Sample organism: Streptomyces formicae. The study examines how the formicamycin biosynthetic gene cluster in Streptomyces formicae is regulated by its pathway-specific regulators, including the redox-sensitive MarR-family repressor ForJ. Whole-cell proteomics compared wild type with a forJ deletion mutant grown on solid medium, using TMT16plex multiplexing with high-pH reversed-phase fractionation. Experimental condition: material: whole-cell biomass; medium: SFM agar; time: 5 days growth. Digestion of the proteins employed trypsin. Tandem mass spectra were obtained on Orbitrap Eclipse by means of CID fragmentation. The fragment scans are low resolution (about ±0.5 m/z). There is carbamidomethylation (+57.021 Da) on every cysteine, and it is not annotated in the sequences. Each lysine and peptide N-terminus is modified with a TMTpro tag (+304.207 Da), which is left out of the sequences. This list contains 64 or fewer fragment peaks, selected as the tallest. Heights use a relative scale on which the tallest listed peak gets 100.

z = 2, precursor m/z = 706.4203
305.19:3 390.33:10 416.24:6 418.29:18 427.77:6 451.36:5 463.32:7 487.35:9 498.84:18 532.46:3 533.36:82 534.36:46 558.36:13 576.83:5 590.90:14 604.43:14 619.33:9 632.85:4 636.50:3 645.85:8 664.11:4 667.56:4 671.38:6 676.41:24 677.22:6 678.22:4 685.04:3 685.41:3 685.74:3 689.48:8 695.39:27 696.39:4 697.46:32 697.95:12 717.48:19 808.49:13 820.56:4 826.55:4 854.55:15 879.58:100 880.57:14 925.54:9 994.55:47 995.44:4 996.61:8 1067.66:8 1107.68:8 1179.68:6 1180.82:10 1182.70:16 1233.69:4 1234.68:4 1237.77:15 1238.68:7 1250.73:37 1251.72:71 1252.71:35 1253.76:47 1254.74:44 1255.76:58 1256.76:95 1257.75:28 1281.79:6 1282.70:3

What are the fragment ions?
y(9): 879.58
b(2): 533.36
y(10): 994.55
parent-H2O++: 697.46
y(7): 695.39
b(4): 717.48
b(1): 418.29
b(7)++: 498.84
b(5): 854.55
b(10): 1237.77
y(9) 13C: 880.57
b(9)++: 590.90
b(3): 604.43
y(6): 558.36
y(8): 808.49
b(9): 1180.82
a(1): 390.33
b(6): 925.54
y(5): 487.35
b(8): 1067.66
b(7): 996.61
a(4): 689.48
b(10) 13C: 1238.68
b(6)++: 463.32
y(4): 416.24
b(5)++: 427.77
y(10) 13C: 995.44
a(5): 826.55
y(7) 13C: 696.39

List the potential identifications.
LDALHAAALGR (0.99)

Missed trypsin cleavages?
None were missed.

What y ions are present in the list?
y4, y5, y6, y7, y8, y9 and y10.

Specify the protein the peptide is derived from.
chorismate mutase (KY5_7676, A0A291QMI0), residues 191 to 201.

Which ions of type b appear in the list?
b1, b2, b3, b4, b5, b6, b7, b8, b9 and b10.